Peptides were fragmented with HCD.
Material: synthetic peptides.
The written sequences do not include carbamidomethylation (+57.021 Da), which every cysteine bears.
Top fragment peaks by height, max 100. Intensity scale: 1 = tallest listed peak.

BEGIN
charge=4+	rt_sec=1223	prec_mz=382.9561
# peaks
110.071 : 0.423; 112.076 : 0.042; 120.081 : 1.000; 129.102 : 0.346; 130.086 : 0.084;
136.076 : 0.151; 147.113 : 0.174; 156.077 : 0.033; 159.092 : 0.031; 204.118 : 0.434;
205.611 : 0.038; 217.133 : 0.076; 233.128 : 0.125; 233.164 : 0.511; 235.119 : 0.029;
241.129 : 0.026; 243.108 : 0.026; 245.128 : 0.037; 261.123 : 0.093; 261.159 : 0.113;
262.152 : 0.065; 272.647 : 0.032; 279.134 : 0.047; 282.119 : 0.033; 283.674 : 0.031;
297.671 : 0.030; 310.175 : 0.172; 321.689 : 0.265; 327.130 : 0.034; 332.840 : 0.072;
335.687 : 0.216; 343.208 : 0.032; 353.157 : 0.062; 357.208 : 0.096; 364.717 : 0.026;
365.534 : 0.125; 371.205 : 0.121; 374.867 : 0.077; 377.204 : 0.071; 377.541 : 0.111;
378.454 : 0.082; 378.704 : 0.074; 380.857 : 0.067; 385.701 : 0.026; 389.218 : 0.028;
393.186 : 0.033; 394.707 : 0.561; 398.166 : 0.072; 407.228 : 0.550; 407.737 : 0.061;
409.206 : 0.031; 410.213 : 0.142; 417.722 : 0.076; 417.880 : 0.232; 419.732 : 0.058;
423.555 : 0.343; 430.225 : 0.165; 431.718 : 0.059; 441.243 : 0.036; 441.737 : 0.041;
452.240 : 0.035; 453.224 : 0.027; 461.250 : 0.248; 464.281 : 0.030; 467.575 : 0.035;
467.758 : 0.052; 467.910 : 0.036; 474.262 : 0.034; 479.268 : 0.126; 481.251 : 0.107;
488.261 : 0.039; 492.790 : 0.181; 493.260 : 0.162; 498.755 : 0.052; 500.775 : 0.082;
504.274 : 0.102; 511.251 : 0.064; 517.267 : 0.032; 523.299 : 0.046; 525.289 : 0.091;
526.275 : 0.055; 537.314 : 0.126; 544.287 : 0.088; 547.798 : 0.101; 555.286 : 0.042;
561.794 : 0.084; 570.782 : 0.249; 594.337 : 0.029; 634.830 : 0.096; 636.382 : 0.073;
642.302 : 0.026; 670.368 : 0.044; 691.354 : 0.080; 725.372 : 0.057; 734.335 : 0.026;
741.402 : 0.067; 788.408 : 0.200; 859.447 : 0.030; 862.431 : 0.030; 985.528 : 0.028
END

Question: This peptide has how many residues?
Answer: Number of residues: 13.

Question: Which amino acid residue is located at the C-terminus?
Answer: The residue is lysine (K).

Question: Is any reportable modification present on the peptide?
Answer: No, none.

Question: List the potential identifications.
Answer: FLKGSHAPFHPYK
Posterior probability: 0.99
Competing matches: none close

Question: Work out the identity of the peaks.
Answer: y1 at 147.113, y2 at 310.175, y3 at 407.228, y3 2+ at 204.118, y4 at 544.287, y4 2+ at 272.647, y5 at 691.354, y6 at 788.408, y6 2+ at 394.707, y7 at 859.447, y7 2+ at 430.225, y8 2+ at 498.755, y8 3+ at 332.840, y10 2+ at 570.782, y10 3+ at 380.857, y11 2+ at 634.830, y11 3+ at 423.555, y12 3+ at 461.250, b2 at 261.159, b6 at 670.368, b6 2+ at 335.687, b7 at 741.402, b7 2+ at 371.205, b8 2+ at 419.732, b9 at 985.528, b9 2+ at 493.260, b10 2+ at 561.794, b10 3+ at 374.867, y1-H2O at 129.102, y1-NH3 at 130.086, y3-H2O at 389.218, y4-H2O at 526.275, a2 at 233.164, parent-H2O 4+ at 378.454, int(PF-CO) at 217.133, int(PY-CO) at 233.128, int(HP) at 235.119, int(PF) at 245.128, int(PY) at 261.123, int(GSH) at 282.119, int(GSHA) at 353.157, int(SHAP) at 393.186, int(KGSH) at 410.213, int(HAPF) at 453.224, int(PFHPY) at 642.302, H immonium at 110.071, F immonium at 120.081, Y immonium at 136.076, parent-H2O 4+ iso1 at 378.704

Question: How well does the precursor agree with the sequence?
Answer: The m/z calculates to 382.9569, so the error is -2.2 ppm.

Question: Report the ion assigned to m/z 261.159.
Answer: m/z 261.159 is labelled b2, which refers to the first 2 residues (FL), charge 1+.

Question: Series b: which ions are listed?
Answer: b2, b6, b7, b8, b9 and b10.